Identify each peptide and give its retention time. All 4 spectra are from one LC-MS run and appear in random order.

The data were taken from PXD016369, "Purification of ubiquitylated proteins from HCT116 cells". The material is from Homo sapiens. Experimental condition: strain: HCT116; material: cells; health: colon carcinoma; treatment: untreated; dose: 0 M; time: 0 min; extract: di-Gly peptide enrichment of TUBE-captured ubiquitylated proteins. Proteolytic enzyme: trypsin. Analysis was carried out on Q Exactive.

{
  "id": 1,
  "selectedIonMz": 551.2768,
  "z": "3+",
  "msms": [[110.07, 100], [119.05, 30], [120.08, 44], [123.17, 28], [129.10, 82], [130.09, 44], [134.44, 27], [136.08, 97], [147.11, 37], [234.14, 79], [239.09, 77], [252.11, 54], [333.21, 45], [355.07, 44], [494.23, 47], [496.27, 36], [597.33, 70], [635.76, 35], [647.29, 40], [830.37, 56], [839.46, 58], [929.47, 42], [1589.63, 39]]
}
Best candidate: HNLESTMK[GG]TYVSK
ID confidence: confident
Labelled peaks:
110.07 → immonium H
136.08 → immonium Y
129.10 → y1-H2O
234.14 → y2
597.33 → y5
839.46 → y6
252.11 → b2
494.23 → b4
333.21 → y3
130.09 → y1-NH3
147.11 → y1
496.27 → y4
Retention time: 67.2 min

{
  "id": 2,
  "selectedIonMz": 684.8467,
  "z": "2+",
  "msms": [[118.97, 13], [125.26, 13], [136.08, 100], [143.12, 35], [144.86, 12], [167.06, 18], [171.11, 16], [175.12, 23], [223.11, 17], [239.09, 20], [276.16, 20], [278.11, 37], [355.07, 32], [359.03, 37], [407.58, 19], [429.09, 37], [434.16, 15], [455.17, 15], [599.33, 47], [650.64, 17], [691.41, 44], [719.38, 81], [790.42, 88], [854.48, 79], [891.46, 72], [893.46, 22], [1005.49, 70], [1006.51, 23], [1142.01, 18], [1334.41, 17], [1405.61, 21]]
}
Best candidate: LSYNTASNK[GG]TR
ID confidence: confident
Labelled peaks:
136.08 → immonium Y
790.42 → y6
719.38 → y5
891.46 → y7
1005.49 → y8
278.11 → internal YN
175.12 → y1
276.16 → y2
Retention time: 50.8 min

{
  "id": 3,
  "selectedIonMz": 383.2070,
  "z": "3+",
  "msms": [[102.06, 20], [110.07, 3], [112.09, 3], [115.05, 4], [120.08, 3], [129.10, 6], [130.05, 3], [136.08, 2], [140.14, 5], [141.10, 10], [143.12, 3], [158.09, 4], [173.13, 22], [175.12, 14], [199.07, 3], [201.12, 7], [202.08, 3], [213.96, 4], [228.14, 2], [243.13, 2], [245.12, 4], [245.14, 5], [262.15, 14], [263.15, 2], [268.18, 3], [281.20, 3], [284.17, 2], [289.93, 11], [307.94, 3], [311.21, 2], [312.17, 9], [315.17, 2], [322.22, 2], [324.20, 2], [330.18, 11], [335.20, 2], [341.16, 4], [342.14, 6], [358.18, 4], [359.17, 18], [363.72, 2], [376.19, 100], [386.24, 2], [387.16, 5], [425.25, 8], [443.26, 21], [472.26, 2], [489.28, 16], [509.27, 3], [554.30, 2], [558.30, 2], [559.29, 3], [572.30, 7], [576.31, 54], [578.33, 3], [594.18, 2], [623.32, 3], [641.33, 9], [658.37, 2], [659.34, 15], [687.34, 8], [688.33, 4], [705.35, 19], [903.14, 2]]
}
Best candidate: K[GG]SLESINSR
ID confidence: confident
Labelled peaks:
376.19 → y3
576.31 → y5
173.13 → internal SL-CO
443.26 → b3
102.06 → immonium E
705.35 → y6
359.17 → y3-NH3
489.28 → y4
659.34 → b5
175.12 → y1
262.15 → y2
330.18 → b2
641.33 → b5-H2O
312.17 → b2-H2O
425.25 → b3-H2O
687.34 → y6-H2O
572.30 → b4
201.12 → internal SL
245.14 → y4++
158.09 → y1-NH3
358.18 → y3-H2O
245.12 → y2-NH3
688.33 → y6-NH3
202.08 → internal NS
559.29 → y5-NH3
112.09 → immonium R-NH3
554.30 → b4-H2O
243.13 → internal LE
558.30 → y5-H2O
472.26 → y4-NH3
315.17 → internal SIN
228.14 → internal IN
Retention time: 51.7 min

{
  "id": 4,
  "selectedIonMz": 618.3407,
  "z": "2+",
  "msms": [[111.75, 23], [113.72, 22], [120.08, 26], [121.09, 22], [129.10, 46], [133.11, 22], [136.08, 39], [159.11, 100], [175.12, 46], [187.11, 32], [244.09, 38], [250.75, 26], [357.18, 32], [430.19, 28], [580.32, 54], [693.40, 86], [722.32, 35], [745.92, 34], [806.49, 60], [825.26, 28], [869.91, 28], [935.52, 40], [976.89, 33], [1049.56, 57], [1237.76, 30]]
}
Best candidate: SVNELIYK[GG]R
ID confidence: confident
Labelled peaks:
159.11 → a2
693.40 → y4
806.49 → y5
1049.56 → y7
580.32 → y3
175.12 → y1
935.52 → y6
136.08 → immonium Y
244.09 → internal NE
187.11 → b2
357.18 → internal NEL
430.19 → b4
Retention time: 64.3 min